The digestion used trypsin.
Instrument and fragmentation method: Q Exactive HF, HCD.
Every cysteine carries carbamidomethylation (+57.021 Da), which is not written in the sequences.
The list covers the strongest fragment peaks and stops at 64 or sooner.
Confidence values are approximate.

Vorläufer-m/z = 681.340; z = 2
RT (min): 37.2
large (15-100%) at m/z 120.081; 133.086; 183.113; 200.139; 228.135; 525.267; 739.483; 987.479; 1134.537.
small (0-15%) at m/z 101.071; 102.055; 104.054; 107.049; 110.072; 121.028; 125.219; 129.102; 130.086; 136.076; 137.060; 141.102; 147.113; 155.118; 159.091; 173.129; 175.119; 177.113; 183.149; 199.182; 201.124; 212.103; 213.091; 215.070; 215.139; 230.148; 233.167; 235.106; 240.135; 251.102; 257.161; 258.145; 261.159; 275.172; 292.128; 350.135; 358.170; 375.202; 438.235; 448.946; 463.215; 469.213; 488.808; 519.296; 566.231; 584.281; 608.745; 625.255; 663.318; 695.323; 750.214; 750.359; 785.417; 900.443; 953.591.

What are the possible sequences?
1. NLFSDFLSYQK: near certain

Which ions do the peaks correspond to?
| m/z | ion |
|---|---|
| 147.11 | y1 |
| 275.17 | y2 |
| 438.24 | y3 |
| 525.27 | y4 |
| 785.42 | y6 |
| 900.44 | y7 |
| 987.48 | y8 |
| 1134.54 | y9 |
| 228.14 | b2 |
| 375.20 | b3 |
| 129.10 | y1-H2O |
| 130.09 | y1-NH3 |
| 257.16 | y2-H2O |
| 258.15 | y2-NH3 |
| 200.14 | a2 |
| 173.13 | int LS-CO |
| 183.11 | int LS-H2O |
| 201.12 | int LS |
| 233.17 | int LF-CO |
| 235.11 | int FS |
| 251.10 | int SY |
| 261.16 | int LF |
| 292.13 | int YQ |
| 350.14 | int FSD |
| 101.07 | Imm-Q |
| 120.08 | Imm-F |
| 136.08 | Imm-Y |

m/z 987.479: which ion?
Ion y8 is the peak at m/z 987.479: the last 8 residues (SDFLSYQK), charge 1+.

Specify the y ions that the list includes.
y1, y2, y3, y4, y6, y7, y8 and y9.

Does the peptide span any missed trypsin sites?
There are none.

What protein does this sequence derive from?
Meiotic sister-chromatid recombination protein 6, mitochondrial (MSC6, Q08818), residues 568 to 578.